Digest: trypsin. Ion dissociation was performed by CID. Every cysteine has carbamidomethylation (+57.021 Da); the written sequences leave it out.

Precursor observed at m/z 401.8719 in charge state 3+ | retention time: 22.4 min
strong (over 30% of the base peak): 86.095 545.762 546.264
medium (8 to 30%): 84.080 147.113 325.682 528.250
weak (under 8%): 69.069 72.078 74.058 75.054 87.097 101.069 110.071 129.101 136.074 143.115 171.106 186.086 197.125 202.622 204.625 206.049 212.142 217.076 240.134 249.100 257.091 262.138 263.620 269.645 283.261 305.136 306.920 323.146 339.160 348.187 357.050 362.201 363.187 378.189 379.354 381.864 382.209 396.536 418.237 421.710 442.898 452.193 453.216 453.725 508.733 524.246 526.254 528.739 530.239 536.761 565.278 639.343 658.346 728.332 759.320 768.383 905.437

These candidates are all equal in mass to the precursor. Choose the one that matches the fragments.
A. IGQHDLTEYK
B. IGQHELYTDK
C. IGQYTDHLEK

B fits best.

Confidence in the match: confident, 99%
Assigned peaks: 84.080 is imm(K-NH3) | 86.095 is imm(L/I) | 87.097 is imm(L/I) isotope | 110.071 is imm(H) | 129.101 is y1-H2O | 136.074 is imm(Y) | 147.113 is y1 | 186.086 is int. GQ | 262.138 is y2 | 323.146 is int. GQH | 363.187 is y3 | 452.193 is int. GQHE | 453.216 is y7^2+ | 508.733 is y8-NH3^2+ | 526.254 is y4 | 536.761 is y9-H2O^2+ | 545.762 is y9^2+ | 565.278 is b5 | 639.343 is y5 | 768.383 is y6 | 905.437 is y7